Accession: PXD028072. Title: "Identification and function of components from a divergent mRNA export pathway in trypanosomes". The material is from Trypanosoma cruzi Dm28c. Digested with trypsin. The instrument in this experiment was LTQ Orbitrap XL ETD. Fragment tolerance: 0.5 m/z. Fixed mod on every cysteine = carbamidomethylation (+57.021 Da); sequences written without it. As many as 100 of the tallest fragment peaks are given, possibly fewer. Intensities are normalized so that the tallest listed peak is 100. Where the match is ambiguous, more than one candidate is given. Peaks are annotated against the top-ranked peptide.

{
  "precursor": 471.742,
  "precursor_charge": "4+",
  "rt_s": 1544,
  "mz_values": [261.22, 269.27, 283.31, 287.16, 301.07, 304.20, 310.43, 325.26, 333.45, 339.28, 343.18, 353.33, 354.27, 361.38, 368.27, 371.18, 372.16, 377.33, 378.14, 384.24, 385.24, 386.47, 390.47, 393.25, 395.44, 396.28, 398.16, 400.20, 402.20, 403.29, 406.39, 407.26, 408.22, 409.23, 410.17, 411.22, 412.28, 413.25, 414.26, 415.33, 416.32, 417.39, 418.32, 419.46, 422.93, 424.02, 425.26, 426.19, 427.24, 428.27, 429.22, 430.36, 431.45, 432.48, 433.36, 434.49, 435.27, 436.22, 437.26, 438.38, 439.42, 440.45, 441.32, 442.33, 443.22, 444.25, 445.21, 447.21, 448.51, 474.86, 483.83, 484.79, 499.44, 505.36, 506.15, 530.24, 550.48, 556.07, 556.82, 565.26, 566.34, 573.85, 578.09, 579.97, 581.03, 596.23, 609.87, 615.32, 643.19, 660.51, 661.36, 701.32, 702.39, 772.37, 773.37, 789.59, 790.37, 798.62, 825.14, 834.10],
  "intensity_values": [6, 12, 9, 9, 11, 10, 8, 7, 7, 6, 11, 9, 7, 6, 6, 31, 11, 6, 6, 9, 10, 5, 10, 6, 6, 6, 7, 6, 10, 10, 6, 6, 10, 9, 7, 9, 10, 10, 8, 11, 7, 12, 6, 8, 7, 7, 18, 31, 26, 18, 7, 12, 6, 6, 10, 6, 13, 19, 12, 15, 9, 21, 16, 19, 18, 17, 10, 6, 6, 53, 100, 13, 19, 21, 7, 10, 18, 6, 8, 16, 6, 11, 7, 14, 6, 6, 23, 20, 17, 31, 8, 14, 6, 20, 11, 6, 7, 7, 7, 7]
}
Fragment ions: 283.31 (b5²⁺), 343.18 (a3), 371.18 (b3), 372.16 (b3 isotope), 411.22 (b4-NH3), 426.19 (b8²⁺), 447.21 (y5), 474.86 (b9-H2O²⁺), 483.83 (b9²⁺), 565.26 (b5), 566.34 (b5 isotope), 609.87 (y12²⁺), 615.32 (y7), 660.51 (y13²⁺)
Potential peptides:
* RVDGHTGQDFRPATGAAK (99%)
PTMs: none; Molecular formula: C79H126N28O26; Theoretical neutral mass: 1882.9398 Da; Intensity explained: 29%; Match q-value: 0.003; Protein match: Kinesin (TCDM_02002, V5BN65); Location: 211-228; Protein's organism: Trypanosoma cruzi